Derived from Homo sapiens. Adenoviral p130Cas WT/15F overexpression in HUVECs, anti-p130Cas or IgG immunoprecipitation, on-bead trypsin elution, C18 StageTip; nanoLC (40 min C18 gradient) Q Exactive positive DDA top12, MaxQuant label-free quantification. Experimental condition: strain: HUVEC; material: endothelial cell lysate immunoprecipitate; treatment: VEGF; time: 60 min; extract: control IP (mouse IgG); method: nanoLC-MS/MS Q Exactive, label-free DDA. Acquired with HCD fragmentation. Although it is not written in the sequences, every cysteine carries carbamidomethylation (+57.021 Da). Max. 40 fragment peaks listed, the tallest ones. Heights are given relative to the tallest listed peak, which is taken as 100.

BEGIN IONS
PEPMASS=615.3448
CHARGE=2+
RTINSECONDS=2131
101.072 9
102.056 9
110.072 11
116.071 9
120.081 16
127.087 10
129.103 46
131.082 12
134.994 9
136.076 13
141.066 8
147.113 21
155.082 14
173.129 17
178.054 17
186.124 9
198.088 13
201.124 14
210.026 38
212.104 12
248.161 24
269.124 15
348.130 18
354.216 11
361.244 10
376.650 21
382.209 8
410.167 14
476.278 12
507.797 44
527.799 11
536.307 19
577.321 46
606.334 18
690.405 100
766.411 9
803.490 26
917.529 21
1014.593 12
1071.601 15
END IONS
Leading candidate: GTGPNILTDITK
Posterior probability: 99%
Modifications: none | Precursor mass error: +7.1 ppm | Bonds covered: 9 of 11 | From protein: Elongation factor 2 (EEF2, P13639) | Location: 656-667 | Protein's organism: Homo sapiens | Measured neutral mass: 1228.675 Da | Order taken from the database: G1-T2, T8-D9
Explained peaks: 127.087 = int GP-CO, 129.103 = y1-H2O, 131.082 = a2, 141.066 = b2-H2O, 147.113 = y1, 155.082 = int GP, 198.088 = b3-H2O, 212.104 = int PN, 248.161 = y2, 269.124 = int GPN, 361.244 = y3, 382.209 = int GPNI, 410.167 = b5-NH3, 507.797 = y9++, 527.799 = y10-NH3++, 536.307 = y10++, 577.321 = y5, 606.334 = p-H2O++, 690.405 = y6, 803.490 = y7, 917.529 = y8, 1014.593 = y9, 1071.601 = y10